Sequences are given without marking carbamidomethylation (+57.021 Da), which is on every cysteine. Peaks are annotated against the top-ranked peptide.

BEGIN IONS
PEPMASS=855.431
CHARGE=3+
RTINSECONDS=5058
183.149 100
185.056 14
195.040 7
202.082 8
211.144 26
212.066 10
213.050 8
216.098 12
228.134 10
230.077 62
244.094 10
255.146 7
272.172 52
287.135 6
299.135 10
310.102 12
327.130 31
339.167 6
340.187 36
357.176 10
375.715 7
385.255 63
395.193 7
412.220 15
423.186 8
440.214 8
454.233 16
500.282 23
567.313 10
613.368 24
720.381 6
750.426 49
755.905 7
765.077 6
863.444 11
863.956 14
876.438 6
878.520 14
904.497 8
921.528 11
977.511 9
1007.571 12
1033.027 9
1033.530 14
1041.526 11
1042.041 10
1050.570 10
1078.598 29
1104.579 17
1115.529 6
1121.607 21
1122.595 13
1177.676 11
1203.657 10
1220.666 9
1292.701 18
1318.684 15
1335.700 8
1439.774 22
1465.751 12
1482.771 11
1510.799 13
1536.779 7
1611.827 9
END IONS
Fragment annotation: nothing assigned
First choice: no reliable match
Neutral mass: 2563.271 Da

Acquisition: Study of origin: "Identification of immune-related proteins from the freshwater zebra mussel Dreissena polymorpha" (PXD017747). Taxon: Dreissena polymorpha. Digestion was done with trypsin. Mass spectrometer used: Q Exactive HF.